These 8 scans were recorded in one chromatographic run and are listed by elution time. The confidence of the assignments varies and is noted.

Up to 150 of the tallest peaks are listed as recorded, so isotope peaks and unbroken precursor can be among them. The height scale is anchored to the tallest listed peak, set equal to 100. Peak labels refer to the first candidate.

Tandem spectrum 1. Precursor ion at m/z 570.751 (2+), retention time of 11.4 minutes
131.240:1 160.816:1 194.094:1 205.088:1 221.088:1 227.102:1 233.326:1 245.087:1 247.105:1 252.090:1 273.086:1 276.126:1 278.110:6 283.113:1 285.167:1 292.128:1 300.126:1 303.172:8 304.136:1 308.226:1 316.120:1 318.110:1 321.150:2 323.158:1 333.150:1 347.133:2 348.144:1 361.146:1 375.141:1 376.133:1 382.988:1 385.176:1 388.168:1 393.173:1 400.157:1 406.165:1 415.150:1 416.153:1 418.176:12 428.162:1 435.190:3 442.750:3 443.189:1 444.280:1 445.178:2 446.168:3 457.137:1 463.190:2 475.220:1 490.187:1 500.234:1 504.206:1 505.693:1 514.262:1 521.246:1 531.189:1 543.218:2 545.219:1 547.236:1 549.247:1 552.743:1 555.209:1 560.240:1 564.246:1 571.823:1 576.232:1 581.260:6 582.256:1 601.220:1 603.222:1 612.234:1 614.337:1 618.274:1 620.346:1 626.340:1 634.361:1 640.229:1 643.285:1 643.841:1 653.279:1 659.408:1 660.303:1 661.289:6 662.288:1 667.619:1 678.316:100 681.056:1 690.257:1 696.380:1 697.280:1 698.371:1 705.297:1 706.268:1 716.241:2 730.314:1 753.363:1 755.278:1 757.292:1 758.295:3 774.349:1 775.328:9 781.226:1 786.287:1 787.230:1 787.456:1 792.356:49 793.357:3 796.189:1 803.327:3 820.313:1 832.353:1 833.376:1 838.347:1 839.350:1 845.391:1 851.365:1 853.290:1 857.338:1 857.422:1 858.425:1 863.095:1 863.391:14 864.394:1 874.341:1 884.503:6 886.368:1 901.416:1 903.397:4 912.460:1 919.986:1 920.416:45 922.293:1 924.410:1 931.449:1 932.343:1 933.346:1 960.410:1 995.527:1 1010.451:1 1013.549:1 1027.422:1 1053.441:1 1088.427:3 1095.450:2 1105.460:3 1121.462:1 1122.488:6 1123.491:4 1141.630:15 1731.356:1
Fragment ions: 303.17: y2 | 581.26: y4 | 678.32: y5 | 792.36: y6 | 863.39: y7 | 920.42: y8 | 221.09: b2 | 278.11: b3 | 463.19: b5 | 560.24: b6 | 564.25: y4-NH3 | 660.30: y5-H2O | 661.29: y5-NH3 | 774.35: y6-H2O | 775.33: y6-NH3 | 388.17: y6-NH3^2+ | 845.39: y7-H2O | 903.40: y8-NH3 | 445.18: b5-H2O | 446.17: b5-NH3 | 543.22: b6-NH3 | 705.30: b7-H2O | 706.27: b7-NH3 | 820.31: b8-H2O | 292.13: internal YGA | 406.17: internal YGAN | 490.19: internal NPYD | 504.21: internal PYDQ | 662.29: y5-NH3 iso1 | 793.36: y6 iso1 | 864.39: y7 iso1
Plausible peptides:
1. GYGANPYDQR | secure

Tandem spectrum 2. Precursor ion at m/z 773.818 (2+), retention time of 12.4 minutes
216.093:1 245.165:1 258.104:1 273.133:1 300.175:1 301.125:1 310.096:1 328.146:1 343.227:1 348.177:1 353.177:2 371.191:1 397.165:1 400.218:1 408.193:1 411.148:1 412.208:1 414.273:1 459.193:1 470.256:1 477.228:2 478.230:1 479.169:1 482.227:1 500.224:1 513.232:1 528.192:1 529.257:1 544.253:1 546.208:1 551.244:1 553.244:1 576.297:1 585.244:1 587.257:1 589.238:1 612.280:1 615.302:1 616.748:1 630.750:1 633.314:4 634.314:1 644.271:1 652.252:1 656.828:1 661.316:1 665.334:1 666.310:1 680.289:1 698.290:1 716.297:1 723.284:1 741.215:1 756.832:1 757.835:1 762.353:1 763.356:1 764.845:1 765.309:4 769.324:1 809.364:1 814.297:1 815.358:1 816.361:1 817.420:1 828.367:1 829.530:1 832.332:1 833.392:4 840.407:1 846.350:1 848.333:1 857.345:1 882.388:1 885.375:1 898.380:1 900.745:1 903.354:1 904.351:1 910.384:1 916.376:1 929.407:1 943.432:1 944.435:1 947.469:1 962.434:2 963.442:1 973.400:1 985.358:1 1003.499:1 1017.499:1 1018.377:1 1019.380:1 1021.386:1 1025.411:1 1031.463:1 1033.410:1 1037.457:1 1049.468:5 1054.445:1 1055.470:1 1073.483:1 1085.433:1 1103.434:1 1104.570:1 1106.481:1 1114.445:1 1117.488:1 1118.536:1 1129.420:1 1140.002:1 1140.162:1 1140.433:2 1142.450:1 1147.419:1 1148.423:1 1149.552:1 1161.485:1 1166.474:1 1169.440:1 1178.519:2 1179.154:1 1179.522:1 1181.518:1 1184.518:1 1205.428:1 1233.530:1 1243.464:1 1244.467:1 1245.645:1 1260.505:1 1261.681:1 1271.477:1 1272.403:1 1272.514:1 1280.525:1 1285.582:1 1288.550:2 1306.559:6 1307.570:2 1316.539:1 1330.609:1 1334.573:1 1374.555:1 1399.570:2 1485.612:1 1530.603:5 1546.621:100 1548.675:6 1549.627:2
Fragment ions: 903.35: y7 | 1018.38: y8 | 1147.42: y9 | 1260.51: y10 | 630.75: y10^2+ | 723.28: y12^2+ | 216.09: b2 | 400.22: b4 | 529.26: b5 | 910.38: b8 | 1025.41: b9 | 1140.43: b10 | 1271.48: b11 | 1399.57: b12 | 1129.42: y9-H2O | 1243.46: y10-NH3 | 882.39: a8 | 765.31: precursor-NH3^2+ | 1546.62: precursor | 904.35: y7 iso1 | 1019.38: y8 iso1 | 1148.42: y9 iso1 | 1244.47: y10-NH3 iso1
Plausible peptides:
1. TNALEDHEDDMKE | probable

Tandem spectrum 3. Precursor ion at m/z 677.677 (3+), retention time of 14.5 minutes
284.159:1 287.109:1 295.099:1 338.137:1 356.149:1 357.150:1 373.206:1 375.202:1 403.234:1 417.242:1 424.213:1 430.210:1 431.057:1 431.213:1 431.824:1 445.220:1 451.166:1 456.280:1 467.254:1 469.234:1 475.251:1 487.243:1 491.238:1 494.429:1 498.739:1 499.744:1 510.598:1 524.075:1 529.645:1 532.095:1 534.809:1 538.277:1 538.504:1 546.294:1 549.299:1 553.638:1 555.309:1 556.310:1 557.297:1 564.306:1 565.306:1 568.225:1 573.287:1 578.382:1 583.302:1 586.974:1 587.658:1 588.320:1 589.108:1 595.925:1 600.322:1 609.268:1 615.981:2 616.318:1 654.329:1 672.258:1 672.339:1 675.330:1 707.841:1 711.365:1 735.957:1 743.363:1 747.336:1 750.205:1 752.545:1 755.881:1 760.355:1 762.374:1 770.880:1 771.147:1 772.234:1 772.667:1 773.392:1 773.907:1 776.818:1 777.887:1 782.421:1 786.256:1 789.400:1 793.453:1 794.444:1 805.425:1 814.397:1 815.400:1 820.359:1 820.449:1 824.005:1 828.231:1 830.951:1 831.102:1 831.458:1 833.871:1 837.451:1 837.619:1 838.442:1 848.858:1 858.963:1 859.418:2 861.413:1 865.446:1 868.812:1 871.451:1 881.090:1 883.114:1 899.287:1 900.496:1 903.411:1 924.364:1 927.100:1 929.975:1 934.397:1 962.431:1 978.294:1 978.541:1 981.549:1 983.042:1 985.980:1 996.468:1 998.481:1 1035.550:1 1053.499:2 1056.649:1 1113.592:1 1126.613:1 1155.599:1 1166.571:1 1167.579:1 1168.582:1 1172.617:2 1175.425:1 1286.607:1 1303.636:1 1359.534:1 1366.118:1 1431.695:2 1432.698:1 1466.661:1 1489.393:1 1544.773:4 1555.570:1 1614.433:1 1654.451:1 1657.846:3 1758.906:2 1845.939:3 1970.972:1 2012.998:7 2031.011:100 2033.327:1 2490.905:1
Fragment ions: 475.25: y5 | 546.29: y6 | 675.33: y7 | 762.37: y8 | 859.42: y9 | 430.21: y9^2+ | 996.47: y10 | 498.74: y10^2+ | 1053.50: y11 | 1166.57: y12 | 1303.64: y13 | 1431.70: y14 | 1544.77: y15 | 1657.85: y16 | 1758.91: y17 | 586.97: y17^3+ | 1845.94: y18 | 615.98: y18^3+ | 487.24: b5 | 600.32: b6 | 865.45: b8 | 978.54: b9 | 1035.55: b10 | 1172.62: b11 | 743.36: b14^2+ | 814.40: b16^2+ | 1286.61: y13-NH3 | 707.84: y14-NH3^2+ | 871.45: y17-NH3^2+ | 356.15: b4-H2O | 469.23: b5-H2O | 583.30: b6-NH3 | 711.37: b7-NH3 | 424.21: b8-H2O^2+ | 837.45: a8 | 2031.01: precursor | 616.32: y18^3+ iso1 | 1167.58: y12 iso1 | 1168.58: y12 iso2 | 1432.70: y14 iso1
Plausible peptides:
1. ANSTIIQHIGHPSEAATAGR | secure

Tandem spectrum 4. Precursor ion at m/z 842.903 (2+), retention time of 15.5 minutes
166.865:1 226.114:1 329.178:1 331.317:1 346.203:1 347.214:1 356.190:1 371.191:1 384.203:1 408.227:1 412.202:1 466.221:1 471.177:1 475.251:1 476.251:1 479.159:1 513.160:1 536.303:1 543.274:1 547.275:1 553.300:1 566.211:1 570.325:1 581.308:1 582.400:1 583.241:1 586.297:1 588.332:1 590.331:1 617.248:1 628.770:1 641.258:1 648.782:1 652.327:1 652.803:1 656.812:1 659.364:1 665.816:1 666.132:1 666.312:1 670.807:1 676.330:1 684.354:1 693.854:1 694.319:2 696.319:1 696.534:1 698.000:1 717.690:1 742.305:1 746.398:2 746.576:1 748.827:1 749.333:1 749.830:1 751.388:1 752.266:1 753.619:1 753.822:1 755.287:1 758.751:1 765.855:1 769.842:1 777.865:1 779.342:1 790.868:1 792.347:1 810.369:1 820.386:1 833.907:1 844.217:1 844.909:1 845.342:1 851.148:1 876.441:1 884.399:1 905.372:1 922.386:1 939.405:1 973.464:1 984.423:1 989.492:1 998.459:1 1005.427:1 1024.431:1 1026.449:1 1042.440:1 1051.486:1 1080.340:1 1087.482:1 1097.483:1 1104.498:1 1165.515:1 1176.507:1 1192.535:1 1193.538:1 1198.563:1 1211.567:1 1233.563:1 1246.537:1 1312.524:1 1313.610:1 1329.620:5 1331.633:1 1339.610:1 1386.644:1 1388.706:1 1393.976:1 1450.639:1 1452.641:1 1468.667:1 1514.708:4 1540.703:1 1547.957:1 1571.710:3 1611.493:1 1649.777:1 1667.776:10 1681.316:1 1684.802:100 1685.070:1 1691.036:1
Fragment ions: 346.20: y3 | 475.25: y4 | 588.33: y5 | 659.36: y6 | 746.40: y7 | 989.49: y9 | 1104.50: y10 | 1329.62: y12 | 1386.64: y13 | 1514.71: y14 | 1571.71: y15 | 356.19: b4 | 581.31: b6 | 696.32: b7 | 810.37: b8 | 939.41: b9 | 1026.45: b10 | 1097.48: b11 | 1339.61: b13 | 329.18: y3-NH3 | 570.33: y5-H2O | 1087.48: y10-NH3 | 656.81: y12-NH3^2+ | 777.87: y15-NH3^2+ | 792.35: b8-H2O | 922.39: b9-NH3 | 1192.54: b12-H2O | 1450.64: b14-NH3 | 833.91: precursor-H2O^2+ | 1684.80: precursor | 476.25: y4 iso1 | 1193.54: b12-H2O iso1
Plausible peptides:
1. LGQGPQDNESALEQAK | probable

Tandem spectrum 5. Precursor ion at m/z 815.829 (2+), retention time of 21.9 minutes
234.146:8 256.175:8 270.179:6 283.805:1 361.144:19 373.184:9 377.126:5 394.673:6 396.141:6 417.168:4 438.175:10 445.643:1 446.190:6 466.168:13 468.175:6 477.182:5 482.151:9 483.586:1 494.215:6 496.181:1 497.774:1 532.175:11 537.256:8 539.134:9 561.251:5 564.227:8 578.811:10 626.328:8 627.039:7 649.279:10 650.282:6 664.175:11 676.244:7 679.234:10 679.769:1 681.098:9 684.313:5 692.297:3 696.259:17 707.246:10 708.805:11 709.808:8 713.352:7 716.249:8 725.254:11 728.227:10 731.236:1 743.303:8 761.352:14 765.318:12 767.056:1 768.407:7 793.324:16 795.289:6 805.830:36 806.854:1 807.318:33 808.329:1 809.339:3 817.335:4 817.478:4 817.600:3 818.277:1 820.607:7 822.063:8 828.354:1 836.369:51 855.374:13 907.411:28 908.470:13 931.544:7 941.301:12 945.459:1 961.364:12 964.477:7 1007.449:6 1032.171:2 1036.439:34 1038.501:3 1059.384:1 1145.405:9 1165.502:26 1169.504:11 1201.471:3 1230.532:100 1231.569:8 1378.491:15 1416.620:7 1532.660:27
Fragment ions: 836.37: y7 | 907.41: y8 | 1036.44: y9 | 1165.50: y10 | 692.30: y12^2+ | 466.17: b4 | 795.29: b7 | 377.13: b3-H2O | 961.36: b9-H2O | 438.18: a4 | 807.32: precursor-NH3^2+
Plausible peptides:
1. C[Carbamidomethyl]SFAEEAPSSC[Carbamidomethyl]VMR | probable

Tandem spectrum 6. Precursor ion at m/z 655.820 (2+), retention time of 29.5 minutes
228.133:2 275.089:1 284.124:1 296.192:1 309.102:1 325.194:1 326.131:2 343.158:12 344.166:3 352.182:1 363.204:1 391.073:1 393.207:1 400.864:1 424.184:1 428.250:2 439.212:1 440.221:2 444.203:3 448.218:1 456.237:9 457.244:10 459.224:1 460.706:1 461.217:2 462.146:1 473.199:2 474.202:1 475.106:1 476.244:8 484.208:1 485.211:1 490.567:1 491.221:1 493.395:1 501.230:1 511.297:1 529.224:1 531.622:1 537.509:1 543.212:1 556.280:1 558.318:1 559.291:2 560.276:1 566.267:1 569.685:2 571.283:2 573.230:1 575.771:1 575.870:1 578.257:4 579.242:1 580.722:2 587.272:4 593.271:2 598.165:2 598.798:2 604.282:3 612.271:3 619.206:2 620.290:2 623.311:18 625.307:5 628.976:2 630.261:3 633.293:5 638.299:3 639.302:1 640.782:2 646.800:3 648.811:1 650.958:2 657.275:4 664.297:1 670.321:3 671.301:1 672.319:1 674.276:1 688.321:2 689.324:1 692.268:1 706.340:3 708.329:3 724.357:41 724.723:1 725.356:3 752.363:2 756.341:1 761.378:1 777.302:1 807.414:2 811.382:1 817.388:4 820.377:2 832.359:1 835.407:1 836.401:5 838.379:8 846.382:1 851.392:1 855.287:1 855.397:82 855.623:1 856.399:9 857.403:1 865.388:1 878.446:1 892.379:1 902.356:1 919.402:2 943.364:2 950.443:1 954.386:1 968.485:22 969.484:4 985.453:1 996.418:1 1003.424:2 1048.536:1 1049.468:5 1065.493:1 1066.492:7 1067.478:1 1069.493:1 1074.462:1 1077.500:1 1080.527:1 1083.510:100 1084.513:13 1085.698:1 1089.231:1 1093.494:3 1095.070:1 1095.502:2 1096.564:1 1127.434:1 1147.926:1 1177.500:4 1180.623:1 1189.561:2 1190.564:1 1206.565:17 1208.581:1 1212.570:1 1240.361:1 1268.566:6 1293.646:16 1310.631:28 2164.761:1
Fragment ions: 476.24: y4 | 623.31: y5 | 724.36: y6 | 855.40: y7 | 968.49: y8 | 1083.51: y9 | 598.80: y10^2+ | 228.13: b2 | 343.16: b3 | 456.24: b4 | 688.32: b6 | 835.41: b7 | 1077.50: b9 | 459.22: y4-NH3 | 706.34: y6-H2O | 838.38: y7-NH3 | 1065.49: y9-H2O | 1066.49: y9-NH3 | 326.13: b3-NH3 | 439.21: b4-NH3 | 670.32: b6-H2O | 671.30: b6-NH3 | 817.39: b7-H2O | 428.25: a4 | 1310.63: precursor | 491.22: internal TFNQ | 689.32: b6 iso1 | 725.36: y6 iso1 | 856.40: y7 iso1 | 857.40: y7 iso2 | 969.48: y8 iso1 | 1084.51: y9 iso1
Plausible peptides:
1. NIDIMTFNQSK | secure

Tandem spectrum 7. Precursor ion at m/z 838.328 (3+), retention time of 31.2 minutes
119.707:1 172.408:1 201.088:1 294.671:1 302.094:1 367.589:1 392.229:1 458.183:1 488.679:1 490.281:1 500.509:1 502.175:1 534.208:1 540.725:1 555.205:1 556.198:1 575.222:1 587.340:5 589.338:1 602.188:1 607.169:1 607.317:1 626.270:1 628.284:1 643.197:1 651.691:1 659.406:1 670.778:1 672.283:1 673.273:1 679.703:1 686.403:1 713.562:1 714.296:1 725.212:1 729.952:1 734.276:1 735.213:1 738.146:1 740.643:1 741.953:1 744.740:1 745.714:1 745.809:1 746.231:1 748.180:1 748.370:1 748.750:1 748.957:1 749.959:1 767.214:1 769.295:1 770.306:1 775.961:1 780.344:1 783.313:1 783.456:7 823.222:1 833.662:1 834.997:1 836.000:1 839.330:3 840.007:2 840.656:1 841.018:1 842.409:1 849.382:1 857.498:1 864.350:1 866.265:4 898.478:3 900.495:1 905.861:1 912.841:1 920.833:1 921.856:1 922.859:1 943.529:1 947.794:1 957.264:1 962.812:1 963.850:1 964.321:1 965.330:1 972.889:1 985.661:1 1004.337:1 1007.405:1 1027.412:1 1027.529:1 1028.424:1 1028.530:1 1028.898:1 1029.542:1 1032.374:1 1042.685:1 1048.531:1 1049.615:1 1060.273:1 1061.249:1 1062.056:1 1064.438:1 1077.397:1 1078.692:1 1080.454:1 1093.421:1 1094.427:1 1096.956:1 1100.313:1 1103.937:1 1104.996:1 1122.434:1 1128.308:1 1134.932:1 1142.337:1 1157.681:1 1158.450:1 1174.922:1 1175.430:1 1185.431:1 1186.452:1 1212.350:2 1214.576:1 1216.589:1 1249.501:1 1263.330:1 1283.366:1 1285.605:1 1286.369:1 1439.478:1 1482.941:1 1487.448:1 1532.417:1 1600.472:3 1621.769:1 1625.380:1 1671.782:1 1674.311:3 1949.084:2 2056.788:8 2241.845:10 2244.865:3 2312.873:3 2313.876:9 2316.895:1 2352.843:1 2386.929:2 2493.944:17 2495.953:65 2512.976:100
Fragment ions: 490.28: y4 | 587.34: y5 | 686.40: y6 | 783.46: y7 | 392.23: y7^2+ | 898.48: y8 | 540.73: y9^2+ | 2241.85: y20 | 2312.87: y21 | 201.09: b2 | 458.18: b5 | 672.28: b7 | 912.84: y16-NH3^2+ | 555.21: b6-H2O | 769.30: b8-H2O
Plausible peptides:
1. EAAGEDVDMEEAGEEDPVPELTK with an iron(III) ion in place of three protons (+52.911 Da) (unlocalised) | uncertain

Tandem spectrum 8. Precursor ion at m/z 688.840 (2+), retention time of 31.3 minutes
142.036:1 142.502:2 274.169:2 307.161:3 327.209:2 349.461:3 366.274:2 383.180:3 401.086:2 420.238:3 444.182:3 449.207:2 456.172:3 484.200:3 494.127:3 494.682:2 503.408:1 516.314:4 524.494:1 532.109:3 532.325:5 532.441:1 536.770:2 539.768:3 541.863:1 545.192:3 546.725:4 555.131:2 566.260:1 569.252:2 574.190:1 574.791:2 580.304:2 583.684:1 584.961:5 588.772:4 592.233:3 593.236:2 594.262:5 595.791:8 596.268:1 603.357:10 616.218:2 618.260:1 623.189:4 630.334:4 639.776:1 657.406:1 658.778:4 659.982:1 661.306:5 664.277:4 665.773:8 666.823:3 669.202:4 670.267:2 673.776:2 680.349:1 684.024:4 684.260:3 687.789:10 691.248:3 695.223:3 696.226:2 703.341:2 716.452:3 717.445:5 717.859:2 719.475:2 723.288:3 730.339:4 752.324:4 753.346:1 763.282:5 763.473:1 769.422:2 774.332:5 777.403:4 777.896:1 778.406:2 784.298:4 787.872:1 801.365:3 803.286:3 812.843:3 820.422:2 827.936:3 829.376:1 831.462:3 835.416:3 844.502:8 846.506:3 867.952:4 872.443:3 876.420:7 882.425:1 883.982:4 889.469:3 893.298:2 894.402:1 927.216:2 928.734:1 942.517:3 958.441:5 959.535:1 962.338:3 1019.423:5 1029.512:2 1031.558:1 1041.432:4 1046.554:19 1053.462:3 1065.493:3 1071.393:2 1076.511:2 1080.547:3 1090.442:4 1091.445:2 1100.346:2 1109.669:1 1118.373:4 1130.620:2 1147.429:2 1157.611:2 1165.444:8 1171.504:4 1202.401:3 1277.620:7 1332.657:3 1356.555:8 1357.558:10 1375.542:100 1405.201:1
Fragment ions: 532.33: y4 | 603.36: y5 | 716.45: y6 | 844.50: y7 | 959.54: y8 | 1046.55: y9 | 774.33: b7 | 958.44: b9 | 942.52: y8-NH3 | 1157.61: y10-NH3
Plausible peptides:
1. SDQSDQIALLMR | favoured

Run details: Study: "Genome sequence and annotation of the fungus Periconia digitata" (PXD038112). The sample comes from Periconia digitata. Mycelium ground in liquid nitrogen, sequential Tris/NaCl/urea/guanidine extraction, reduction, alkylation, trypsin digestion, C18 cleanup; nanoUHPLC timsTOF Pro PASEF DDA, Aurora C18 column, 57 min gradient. Sample details: strain: Y3 (CNCM I-4278); material: mycelium. Digestion protease: trypsin. Spectra from timsTOF Pro.